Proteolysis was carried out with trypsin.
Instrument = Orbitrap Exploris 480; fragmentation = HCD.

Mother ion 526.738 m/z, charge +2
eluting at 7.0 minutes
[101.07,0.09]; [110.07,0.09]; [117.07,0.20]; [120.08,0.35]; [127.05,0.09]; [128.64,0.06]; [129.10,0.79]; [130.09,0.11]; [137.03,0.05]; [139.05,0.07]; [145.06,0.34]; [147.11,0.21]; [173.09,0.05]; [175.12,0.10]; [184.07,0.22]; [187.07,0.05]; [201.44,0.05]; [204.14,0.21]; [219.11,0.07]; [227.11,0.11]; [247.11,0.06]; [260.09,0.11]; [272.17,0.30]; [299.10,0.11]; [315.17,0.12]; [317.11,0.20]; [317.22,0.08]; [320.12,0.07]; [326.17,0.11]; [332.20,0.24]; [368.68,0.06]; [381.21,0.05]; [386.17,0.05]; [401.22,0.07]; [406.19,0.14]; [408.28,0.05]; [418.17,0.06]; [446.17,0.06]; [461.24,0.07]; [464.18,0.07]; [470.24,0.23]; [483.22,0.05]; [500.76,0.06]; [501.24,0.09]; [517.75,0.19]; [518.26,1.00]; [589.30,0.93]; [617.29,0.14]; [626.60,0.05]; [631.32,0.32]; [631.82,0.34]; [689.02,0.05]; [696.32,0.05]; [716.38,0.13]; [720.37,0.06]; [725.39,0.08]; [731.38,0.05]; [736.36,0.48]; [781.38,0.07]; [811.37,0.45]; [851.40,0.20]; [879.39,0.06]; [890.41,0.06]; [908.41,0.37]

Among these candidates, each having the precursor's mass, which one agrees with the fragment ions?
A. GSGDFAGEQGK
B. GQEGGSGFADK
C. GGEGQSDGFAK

Answer: A
Totals of matched b and y ions: 12 for A, 1 for B and 1 for C.

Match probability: 99%
Peak identities: {"imm(Q)": 101.07, "a2": 117.07, "imm(F)": 120.08, "b2-18": 127.05, "y1-18": 129.10, "y1-17": 130.09, "b2": 145.06, "y1": 147.11, "b3-18": 184.07, "int(GE)": 187.07, "y2": 204.14, "int(FA)": 219.11, "int(SGD)": 260.09, "b4-18": 299.10, "y3-17": 315.17, "b4": 317.11, "int(GDF)": 320.12, "y3": 332.20, "int(AGEQ)": 386.17, "b5-18": 446.17, "y4": 461.24, "b5": 464.18, "y5-17": 501.24, "y5": 518.26, "y6": 589.30, "y7": 736.36, "y8": 851.40, "y9-18": 890.41, "y9": 908.41}